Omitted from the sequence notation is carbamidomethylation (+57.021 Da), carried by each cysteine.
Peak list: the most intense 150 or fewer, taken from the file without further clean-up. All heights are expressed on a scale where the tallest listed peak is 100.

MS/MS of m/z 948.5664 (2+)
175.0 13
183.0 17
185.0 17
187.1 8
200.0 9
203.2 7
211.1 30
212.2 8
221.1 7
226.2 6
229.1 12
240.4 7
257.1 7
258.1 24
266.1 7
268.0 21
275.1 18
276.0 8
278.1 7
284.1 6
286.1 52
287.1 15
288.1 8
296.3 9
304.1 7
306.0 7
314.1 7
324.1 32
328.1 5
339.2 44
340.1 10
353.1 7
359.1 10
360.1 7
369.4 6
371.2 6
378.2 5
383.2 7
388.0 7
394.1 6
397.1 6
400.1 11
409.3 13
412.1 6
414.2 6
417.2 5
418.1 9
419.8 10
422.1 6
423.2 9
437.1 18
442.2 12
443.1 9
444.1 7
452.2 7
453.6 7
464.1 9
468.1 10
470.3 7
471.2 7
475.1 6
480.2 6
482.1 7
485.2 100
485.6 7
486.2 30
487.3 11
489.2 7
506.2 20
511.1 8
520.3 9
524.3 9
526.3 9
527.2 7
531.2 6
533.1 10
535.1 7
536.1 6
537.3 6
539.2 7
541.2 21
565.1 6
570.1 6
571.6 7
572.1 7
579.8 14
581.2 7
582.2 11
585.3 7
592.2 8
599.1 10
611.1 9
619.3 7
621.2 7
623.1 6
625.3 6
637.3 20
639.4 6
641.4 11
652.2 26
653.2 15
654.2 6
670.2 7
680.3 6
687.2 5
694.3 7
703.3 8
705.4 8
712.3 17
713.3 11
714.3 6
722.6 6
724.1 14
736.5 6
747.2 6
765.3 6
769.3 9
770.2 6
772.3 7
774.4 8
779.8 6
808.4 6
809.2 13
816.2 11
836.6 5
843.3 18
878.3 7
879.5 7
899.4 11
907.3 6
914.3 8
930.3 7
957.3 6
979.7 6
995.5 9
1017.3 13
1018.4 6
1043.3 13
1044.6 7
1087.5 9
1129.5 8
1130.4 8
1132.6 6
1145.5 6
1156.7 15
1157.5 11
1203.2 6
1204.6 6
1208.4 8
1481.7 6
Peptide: TTTLPLLISIMAGVPLQK (99%)
Formula: C87H154N20O24S | Intensity explained: 22% | Cleavages seen: 9 of 17 | Species: Trichodesmium erythraeum | Precursor neutral mass: 1895.118 Da | Order taken from the database: P5-L7, S9-I10, G13-V14, P15-L16, Q17-K18
Annotation: 275.1: y2 +QK | 485.2: y4 +PL | 641.4: y6 +GV | 712.3: y7 +A | 843.3: y8 +M | 1043.3: y10 +SI | 1156.7: y11 +I | 304.1: b3 +TTT | 417.2: b4 +L | 257.1: y2-H2O | 258.1: y2-NH3 | 371.2: y3-NH3 | 468.1: y4-NH3 | 694.3: y7-H2O | 185.0: b2-H2O | 286.1: b3-H2O | 175.0: a2

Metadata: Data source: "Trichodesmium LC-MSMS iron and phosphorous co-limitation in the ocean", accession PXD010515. The sample under study is from Trichodesmium erythraeum IMS101. Sample conditions: strain: IMS101. The peptides come from proteins digested with trypsin. The data come from Orbitrap Fusion. Expect fragment mass errors of up to 0.5 m/z.